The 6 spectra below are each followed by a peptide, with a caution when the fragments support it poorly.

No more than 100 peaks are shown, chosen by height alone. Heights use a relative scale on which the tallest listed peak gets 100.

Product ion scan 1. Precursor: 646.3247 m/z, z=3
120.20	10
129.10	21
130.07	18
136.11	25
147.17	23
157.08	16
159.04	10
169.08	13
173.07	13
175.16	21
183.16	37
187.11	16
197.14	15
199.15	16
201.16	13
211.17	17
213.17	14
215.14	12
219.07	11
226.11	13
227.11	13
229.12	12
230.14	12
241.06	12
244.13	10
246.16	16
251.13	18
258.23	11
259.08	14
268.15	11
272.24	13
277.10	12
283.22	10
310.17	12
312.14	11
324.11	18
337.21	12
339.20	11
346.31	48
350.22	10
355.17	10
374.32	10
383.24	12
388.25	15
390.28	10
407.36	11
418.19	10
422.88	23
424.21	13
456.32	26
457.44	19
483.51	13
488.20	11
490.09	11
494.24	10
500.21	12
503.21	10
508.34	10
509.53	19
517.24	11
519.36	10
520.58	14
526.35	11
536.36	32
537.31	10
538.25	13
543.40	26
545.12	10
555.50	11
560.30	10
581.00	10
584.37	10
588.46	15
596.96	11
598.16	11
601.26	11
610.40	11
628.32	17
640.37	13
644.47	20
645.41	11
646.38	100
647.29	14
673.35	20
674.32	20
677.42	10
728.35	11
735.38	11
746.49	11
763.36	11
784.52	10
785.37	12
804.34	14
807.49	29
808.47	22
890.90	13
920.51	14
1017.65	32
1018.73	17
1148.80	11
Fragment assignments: y1 = 147.17, y2 = 246.16, y4 = 456.32, y5 = 543.40, y5++ = 272.24, y7 = 807.49, y9 = 1017.65, y10 = 1148.80, y1-H2O = 129.10, y5-NH3 = 526.35, b2-H3PO4 = 157.08, b7-H3PO4++ = 346.31, a3 = 355.17, y9++ or b9++ = 509.53, y8 or b8 = 920.51, parent-H2O+++ = 640.37, imm(Y) = 136.11, y9 isotope = 1018.73
Proposed peptide: SS[Phospho]QGVLHMPLYTSPIVK [60%]; S[Phospho]SQGVLHMPLYTSPIVK [40%]
Same sequence; the site is what is uncertain.
Protein's organism: Mus musculus

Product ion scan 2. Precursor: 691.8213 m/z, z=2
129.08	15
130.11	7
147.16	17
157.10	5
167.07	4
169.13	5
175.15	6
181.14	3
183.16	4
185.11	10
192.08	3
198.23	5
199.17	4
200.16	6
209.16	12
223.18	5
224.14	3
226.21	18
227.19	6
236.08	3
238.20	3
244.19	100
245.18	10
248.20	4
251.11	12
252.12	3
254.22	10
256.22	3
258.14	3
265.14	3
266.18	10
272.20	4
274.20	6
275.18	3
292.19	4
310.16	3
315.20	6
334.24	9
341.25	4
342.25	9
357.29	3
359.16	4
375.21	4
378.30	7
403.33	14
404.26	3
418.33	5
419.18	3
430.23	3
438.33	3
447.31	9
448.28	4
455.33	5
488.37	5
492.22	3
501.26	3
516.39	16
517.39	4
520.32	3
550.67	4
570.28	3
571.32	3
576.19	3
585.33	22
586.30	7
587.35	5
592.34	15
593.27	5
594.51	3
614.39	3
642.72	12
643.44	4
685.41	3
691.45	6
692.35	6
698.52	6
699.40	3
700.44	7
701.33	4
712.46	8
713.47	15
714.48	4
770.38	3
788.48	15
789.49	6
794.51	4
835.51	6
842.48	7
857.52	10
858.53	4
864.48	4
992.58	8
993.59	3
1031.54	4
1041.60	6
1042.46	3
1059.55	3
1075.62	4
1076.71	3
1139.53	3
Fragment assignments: y1 = 147.16, y2 = 244.19, y3 = 359.16, y4 = 488.37, y5 = 585.33, y6 = 698.52, y7 = 835.51, y9 = 1031.54, y9++ = 516.39, b2 = 185.11, b6 = 685.41, b10 = 1139.53, y1-H2O = 129.08, y2-H2O = 226.21, y3-NH3 = 342.25, b2-H2O = 167.07, b3-H3PO4 = 254.22, b3-H2O = 334.24, b7-H3PO4 = 700.44, b10-H3PO4 = 1041.60, a2 = 157.10, a5 = 520.32, parent-H3PO4++ = 642.72, y5 isotope = 586.30, y6 isotope = 699.40, b10-H3PO4 isotope = 1042.46
Proposed peptide: SPS[Phospho]PVHLPEDPK [90%]; S[Phospho]PSPVHLPEDPK [10%]
Same sequence; the site is what is uncertain.
Monoisotopic mass: 1381.6279 Da
Protein's organism: Mus musculus
Order not shown by the fragments: S1-P2, P4-V5

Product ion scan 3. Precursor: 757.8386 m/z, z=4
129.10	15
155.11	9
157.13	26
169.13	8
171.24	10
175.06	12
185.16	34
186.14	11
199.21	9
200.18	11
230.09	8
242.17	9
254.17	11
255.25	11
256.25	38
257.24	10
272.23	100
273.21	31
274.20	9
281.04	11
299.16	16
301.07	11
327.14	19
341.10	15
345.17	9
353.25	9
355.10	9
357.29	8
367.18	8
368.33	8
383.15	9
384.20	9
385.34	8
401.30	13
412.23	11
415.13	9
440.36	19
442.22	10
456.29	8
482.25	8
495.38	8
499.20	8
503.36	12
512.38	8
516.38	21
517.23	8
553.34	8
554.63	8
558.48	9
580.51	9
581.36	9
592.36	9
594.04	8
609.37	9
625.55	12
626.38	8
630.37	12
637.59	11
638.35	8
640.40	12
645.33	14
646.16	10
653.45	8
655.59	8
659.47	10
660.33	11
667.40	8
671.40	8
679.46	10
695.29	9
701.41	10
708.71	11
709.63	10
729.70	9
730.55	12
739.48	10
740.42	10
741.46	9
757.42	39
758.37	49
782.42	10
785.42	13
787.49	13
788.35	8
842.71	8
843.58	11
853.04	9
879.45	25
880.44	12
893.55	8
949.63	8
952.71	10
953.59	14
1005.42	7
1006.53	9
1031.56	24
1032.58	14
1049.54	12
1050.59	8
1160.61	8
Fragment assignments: y1 = 175.06, y2 = 272.23, y3 = 401.30, y4 = 516.38, y5 = 645.33, y6 = 782.42, y7 = 879.45, y7++ = 440.36, b2 = 185.16, b3 = 256.25, b6 = 512.38, b7 = 640.40, y2-H2O = 254.17, y9-H3PO4 = 1049.54, b6-NH3 = 495.38, a2 or y1-H2O = 157.13, y4 isotope = 517.23, y7 isotope = 880.44, y9-H3PO4 isotope = 1050.59
Proposed peptide: LAAAQGQTSQGPTQDGGALETS[Phospho]PHEDEPR [75%]; LAAAQGQTSQGPTQDGGALET[Phospho]SPHEDEPR [20%]
Same sequence; the site is what is uncertain.
Protein's organism: Mus musculus

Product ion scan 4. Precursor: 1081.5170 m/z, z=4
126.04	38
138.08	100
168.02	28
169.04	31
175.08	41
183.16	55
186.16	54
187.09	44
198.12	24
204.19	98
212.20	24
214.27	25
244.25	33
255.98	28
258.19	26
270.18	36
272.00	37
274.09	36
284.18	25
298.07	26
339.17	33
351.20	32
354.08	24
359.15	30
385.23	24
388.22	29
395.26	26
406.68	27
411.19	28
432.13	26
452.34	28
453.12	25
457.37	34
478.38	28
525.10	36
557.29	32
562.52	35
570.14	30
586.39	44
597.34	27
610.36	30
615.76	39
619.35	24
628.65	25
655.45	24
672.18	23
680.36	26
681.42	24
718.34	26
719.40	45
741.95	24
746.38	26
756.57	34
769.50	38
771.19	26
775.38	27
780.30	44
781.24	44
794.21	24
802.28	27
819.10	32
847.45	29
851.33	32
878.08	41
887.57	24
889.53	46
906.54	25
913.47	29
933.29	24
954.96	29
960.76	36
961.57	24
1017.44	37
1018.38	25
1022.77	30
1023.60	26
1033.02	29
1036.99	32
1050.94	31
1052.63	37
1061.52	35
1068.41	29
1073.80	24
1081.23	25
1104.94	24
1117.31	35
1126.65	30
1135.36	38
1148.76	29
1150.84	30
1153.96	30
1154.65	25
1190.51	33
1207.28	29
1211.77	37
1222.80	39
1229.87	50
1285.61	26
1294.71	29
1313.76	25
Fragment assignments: -
Proposed peptide: unidentified

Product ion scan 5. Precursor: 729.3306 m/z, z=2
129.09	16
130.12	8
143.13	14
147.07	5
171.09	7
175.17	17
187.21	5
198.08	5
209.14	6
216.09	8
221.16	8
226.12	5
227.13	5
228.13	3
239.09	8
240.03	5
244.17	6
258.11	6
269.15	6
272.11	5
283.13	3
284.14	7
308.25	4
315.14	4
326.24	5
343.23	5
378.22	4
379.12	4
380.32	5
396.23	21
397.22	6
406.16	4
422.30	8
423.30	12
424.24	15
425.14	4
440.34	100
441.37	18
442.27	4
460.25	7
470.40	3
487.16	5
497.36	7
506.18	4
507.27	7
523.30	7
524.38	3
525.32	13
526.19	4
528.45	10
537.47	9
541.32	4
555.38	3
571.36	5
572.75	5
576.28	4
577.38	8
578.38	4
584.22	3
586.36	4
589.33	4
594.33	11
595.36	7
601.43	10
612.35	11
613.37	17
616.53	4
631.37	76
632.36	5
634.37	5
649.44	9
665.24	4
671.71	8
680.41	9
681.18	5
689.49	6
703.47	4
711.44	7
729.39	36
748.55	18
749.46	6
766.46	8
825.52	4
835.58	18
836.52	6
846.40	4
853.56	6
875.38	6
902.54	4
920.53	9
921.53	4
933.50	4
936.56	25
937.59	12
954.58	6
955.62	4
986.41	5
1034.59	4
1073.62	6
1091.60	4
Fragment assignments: y1 = 175.17, y3 = 343.23, y4 = 440.34, y5 = 541.32, y7 = 766.46, y8 = 933.50, y9 = 1034.59, b2 = 129.09, b3 = 216.09, b5 = 424.24, b6 = 525.32, y3-NH3 = 326.24, y4-H2O = 422.30, y4-NH3 = 423.30, y5-H2O = 523.30, y7-H2O = 748.55, y8-H3PO4 = 835.58, y9-H3PO4 = 936.56, y10-H3PO4 = 1073.62, y10-H3PO4++ = 537.47, y10-H2O++ = 577.38, b3-H2O = 198.08, b4-H2O = 269.15, b5-H2O = 406.16, b6-H2O = 507.27, b7-H3PO4 = 594.33, b10-H3PO4 = 920.53, a5 = 396.23, a6 = 497.36, parent-H3PO4++ = 680.41, b5 isotope = 425.14, y4 isotope = 441.37, b6 isotope = 526.19, y8-H3PO4 isotope = 836.52, b10-H3PO4 isotope = 921.53, y9-H3PO4 isotope = 937.59
Proposed peptide: GASAHTS[Phospho]PQTPPAR [70%]; GASAHTSPQT[Phospho]PPAR [25%]
Same sequence; the site is what is uncertain.
Protein's organism: Mus musculus

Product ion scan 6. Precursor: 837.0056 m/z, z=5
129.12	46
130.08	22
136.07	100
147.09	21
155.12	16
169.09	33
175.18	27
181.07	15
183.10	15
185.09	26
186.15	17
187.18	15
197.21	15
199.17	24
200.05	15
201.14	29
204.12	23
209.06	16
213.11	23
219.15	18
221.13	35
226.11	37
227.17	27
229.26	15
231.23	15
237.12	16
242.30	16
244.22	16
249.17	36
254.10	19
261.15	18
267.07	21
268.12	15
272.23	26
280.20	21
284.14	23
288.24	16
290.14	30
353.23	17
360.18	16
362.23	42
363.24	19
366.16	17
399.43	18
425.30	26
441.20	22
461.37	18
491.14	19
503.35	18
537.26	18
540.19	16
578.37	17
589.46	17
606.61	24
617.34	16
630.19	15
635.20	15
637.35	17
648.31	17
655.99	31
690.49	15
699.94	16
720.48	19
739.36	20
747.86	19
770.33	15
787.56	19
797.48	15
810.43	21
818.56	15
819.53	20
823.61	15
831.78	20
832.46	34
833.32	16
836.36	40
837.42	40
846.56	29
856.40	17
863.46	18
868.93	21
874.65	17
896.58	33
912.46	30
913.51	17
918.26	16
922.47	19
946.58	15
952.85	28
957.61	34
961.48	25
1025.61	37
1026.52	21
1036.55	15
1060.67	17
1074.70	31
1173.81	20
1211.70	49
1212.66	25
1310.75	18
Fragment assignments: -
Proposed peptide: no confident match

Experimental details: The specimen is from Mus musculus. Instrument for these spectra: Orbitrap Fusion Lumos. Fragment tolerance: 0.5 m/z.